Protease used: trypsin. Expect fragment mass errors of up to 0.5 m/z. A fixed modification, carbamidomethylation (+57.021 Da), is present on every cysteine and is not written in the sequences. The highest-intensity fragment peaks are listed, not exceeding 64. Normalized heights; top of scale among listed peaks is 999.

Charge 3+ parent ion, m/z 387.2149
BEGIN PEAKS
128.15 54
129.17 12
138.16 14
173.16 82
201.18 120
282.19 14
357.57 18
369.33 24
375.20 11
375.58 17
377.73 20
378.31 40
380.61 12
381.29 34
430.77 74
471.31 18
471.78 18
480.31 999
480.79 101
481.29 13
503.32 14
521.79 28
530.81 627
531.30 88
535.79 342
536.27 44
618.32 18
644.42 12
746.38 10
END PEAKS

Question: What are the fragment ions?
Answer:
618.32 → y5+
746.38 → y6+ +K
430.77 → y7++ +N
480.31 → y8++ +V
530.81 → y9++ +T
201.18 → b2+ +VT
521.79 → y9-H2O++
377.73 → b7-H2O++
173.16 → a2+
381.29 → p-H2O+++

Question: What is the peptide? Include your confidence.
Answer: VTVNKDDIQK 0.99

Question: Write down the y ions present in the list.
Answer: y5, y6, y7, y8 and y9.

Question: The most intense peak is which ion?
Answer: m/z 480.31 is due to y8++, that is, the last 8 residues (VNKDDIQK), charge 2+.

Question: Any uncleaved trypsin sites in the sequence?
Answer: 1 missed, following K5.

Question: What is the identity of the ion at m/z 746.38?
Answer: The ion y6+ gives the peak at m/z 746.38; it corresponds to the last 6 residues (KDDIQK), charge 1+.